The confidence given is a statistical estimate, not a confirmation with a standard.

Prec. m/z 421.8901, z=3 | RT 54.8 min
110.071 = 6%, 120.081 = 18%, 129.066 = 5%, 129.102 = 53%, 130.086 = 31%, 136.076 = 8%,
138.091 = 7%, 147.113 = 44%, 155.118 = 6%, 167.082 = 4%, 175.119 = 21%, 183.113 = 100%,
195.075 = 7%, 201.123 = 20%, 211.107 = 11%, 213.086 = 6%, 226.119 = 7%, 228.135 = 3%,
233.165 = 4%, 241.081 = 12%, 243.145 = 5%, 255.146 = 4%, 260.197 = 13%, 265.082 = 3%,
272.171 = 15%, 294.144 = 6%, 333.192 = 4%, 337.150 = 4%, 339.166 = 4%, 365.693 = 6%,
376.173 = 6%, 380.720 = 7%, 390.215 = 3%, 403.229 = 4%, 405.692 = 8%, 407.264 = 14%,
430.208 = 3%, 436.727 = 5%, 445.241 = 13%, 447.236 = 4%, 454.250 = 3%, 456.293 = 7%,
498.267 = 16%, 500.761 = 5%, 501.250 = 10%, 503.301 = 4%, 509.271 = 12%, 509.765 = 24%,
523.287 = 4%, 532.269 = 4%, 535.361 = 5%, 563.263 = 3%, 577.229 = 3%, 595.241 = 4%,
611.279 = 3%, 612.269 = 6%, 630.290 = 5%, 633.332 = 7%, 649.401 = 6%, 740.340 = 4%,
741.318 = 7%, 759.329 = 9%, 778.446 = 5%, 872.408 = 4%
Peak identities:
129.102,y1-H2O
147.113,y1
130.086,y1-NH3
509.765,y8-NH3++
201.123,a2
120.081,Imm-F
407.264,y3
260.197,y2
445.241,y7-H2O++
509.271,y8-H2O++
211.107,b2-H2O
380.720,y6-H2O++
649.401,y5
778.446,y6
535.361,y4
339.166,b3-H2O
503.301,internal-NKFL
454.250,y7++
390.215,internal-NKF
Putative peptide: EVQEENKFLK (very strong, 99%)
Elemental formula: C56H90N14O19
Calculated monoisotopic mass: 1262.6507 Da
Precursor mass error: -1.7 ppm
Share of listed intensity explained: 44%
Backbone bonds with an ion: 7 of 9
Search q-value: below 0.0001
Order not shown by the fragments: E1-Q3

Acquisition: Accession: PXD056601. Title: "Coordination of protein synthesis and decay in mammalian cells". Sample source (organism): Mus musculus. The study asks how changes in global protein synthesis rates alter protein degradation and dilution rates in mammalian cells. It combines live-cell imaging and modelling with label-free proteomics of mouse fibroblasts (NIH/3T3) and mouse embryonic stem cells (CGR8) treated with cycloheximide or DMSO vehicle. Digested with trypsin. Data were collected with HCD fragmentation on Orbitrap Exploris 480.